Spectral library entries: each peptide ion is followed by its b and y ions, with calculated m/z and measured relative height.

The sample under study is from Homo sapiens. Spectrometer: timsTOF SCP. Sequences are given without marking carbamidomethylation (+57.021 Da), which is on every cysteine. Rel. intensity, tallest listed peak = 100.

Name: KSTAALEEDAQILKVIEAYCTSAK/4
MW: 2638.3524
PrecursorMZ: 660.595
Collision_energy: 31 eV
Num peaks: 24
305.182 41 y3
365.165 29 y6++
388.219 49 b4
406.230 44 y4
459.256 54 b5
566.260 56 y5
572.340 100 b6
629.320 59 b12++
635.329 24 y11++
691.871 76 y12++
701.383 51 b7
729.324 42 y6
748.413 75 y13++
799.443 9 b15++
800.361 57 y7
812.442 31 y14++
830.425 9 b8
847.961 69 y15++
855.985 56 b16++
929.403 24 y8
945.452 49 b9
969.996 39 y17++
1042.487 38 y9
1144.548 33 b11

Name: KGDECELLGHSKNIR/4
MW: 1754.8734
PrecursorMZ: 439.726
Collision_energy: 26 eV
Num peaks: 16
301.151 46 b3
377.720 27 y6++
402.246 46 y3
406.230 100 y7++
430.193 24 b4
462.772 59 y8++
519.314 16 y9++
530.341 14 y4
583.836 40 y10++
590.224 22 b5
617.373 58 y5
719.266 6 b6
728.372 26 y12++
811.453 21 y7
832.351 48 b7
924.537 29 y8

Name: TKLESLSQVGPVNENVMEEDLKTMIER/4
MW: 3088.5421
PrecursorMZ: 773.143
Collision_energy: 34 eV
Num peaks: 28
230.150 70 b2
336.700 76 b6++
343.234 72 b3
417.246 43 y3
444.245 74 b8++
445.760 57 y7++
472.277 57 b4
522.290 100 b10++
548.286 20 y4
559.309 58 b5
632.316 46 y10++
649.334 25 y5
672.393 55 b6
677.372 30 b13++
697.836 55 y11++
741.894 76 b14++
747.371 47 y12++
759.425 77 b7
777.429 53 y6
804.392 80 y13++
868.913 70 y14++
887.483 23 b8
925.935 54 y15++
986.552 67 b9
1005.540 50 y8
1023.995 42 y17++
1043.573 58 b10
1052.506 65 y18++

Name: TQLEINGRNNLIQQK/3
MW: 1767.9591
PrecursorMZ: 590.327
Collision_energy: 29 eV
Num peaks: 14
230.114 98 b2
275.171 52 y2
343.198 88 b3
403.230 59 y3
429.246 44 y7++
472.240 33 b4
516.314 66 y4
535.807 48 y9++
592.828 82 y10++
649.370 100 y11++
713.892 71 y12++
770.434 100 y13++
834.463 68 y14++
912.490 37 b8

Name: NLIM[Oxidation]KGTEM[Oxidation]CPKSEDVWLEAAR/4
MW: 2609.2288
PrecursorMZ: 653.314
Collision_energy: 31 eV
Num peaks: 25
223.622 34 y4++
228.134 14 b2
246.156 23 y2
280.164 36 y5++
317.193 13 y3
341.218 33 b3
446.236 96 y4
488.254 38 b4
559.320 100 y5
616.349 19 b5
652.336 7 y11++
654.293 19 b11++
673.370 8 b6
700.862 26 y12++
745.399 30 y6
774.418 12 b7
780.877 20 y13++
844.468 15 y7
854.395 11 y14++
883.892 21 b15++
903.460 10 b8
933.426 13 b16++
969.440 12 y16++
1050.496 9 b9
1210.526 16 b10

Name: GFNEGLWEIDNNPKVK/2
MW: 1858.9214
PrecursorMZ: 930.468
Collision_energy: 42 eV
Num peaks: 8
246.181 42 y2
319.140 58 b3
448.183 61 b4
505.204 9 b5
699.415 38 y6
814.442 100 y7
927.526 50 y8
1242.648 19 y10

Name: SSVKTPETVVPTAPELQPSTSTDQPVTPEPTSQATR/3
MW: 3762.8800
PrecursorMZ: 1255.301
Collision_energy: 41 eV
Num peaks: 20
347.204 89 y3
503.282 12 b5
514.785 89 b10++
544.273 89 y10++
562.294 36 y5
642.333 67 y12++
706.362 83 y13++
729.378 88 b7
760.395 34 y7
763.876 100 y14++
814.400 42 y15++
830.425 49 b8
882.973 74 b17++
929.494 46 b9
931.499 54 b18++
986.490 37 y9
1028.562 79 b10
1087.538 84 y10
1226.663 25 b12
1339.182 87 b26++

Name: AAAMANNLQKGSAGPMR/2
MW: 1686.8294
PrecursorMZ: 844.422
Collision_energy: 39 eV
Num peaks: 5
345.159 88 b4
416.196 100 b5
618.303 82 y6
675.324 49 y7
803.419 39 y8